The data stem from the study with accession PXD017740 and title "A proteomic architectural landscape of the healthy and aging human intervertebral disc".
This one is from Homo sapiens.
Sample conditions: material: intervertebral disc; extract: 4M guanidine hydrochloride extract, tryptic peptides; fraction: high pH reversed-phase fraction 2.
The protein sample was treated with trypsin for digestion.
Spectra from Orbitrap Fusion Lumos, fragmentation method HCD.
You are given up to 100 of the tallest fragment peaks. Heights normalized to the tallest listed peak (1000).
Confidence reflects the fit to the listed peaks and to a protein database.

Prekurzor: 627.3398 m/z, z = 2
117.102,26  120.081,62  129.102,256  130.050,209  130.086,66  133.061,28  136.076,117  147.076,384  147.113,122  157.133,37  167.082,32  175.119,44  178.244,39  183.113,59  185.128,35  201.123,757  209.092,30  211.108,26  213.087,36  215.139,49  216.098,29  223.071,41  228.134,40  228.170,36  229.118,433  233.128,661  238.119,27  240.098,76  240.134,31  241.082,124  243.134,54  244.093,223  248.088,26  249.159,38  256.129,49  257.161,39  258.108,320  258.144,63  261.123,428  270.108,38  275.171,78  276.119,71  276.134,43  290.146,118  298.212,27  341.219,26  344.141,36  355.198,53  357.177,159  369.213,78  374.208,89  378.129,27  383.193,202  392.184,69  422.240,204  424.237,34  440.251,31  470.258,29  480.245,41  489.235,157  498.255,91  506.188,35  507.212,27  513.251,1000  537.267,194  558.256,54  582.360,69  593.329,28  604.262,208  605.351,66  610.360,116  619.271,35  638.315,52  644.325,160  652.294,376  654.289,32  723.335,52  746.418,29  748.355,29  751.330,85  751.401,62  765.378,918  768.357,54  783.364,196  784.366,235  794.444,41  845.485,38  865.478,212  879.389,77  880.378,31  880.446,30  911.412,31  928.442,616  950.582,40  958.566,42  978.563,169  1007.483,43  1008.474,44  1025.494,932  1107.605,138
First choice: KVPDGLPSALEQ
Match confidence: 99%
Competing matches: none close
Chemical formula: C55H92N14O19
Theoretical neutral mass: 1252.6663 Da
Precursor error: -1.0 ppm
Intensity explained: 17%
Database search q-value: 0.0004
Protein match: Fibromodulin (FMOD, Q06828)
Measured neutral mass: 1252.665 Da
Residues whose order the peaks leave open: K1-V2, P3-D4, G5-L6, P7-S8
Explained peaks:
147.076 → y1
258.108 → y2-H2O
865.478 → b9
130.050 → y1-NH3
422.240 → b4-H2O
978.563 → b10
644.325 → y6
1107.605 → b11
610.360 → b6
276.119 → y2
582.360 → a6
794.444 → b8
480.245 → b5-NH3
228.170 → b2
424.237 → b9-H2O²⁺
440.251 → b4
593.329 → b6-NH3